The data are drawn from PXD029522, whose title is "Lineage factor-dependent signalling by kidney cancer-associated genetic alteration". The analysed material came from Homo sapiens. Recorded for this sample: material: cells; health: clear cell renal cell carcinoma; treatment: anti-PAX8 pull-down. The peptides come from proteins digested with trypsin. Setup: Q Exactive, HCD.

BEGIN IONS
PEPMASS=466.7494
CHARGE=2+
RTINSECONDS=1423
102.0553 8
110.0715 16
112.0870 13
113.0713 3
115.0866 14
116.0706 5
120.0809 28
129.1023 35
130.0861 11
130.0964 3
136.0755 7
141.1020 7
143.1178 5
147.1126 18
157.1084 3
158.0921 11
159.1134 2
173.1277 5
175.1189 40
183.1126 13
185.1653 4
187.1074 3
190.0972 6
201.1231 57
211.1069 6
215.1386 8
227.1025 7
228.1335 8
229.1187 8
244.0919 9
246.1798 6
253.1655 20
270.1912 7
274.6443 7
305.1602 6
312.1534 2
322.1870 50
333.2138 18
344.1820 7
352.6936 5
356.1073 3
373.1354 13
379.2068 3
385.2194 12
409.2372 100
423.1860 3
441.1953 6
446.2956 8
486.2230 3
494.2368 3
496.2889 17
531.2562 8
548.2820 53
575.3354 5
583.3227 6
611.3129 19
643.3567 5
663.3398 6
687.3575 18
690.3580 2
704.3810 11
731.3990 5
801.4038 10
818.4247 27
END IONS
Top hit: DIRPEFR
ID confidence: 0.99
Alternative assignments: n/a
Chemical formula: C41H65N13O12 | Monoisotopic mass: 931.4876 Da | Precursor error: -3.6 ppm | Share of listed intensity explained: 61% | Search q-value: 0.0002 | Protein: Nuclear factor 1 X-type (NFIX, Q14938) | Order taken from the database: P4-E5
Fragment matches:
175.1189	y1
322.1870	y2
548.2820	y4
274.6443	y4^2
704.3810	y5
352.6936	y5^2
409.2372	y6^2
229.1187	b2
385.2194	b3
611.3129	b5
157.1084	y1-H2O
158.0921	y1-NH3
305.1602	y2-NH3
531.2562	y4-NH3
687.3575	y5-NH3
344.1820	y5-NH3^2
211.1069	b2-H2O
201.1231	a2
583.3227	a5
227.1025	internal PE
270.1912	internal IR
496.2889	internal IRPE
102.0553	imm. E
112.0870	imm. R-NH3
120.0809	imm. F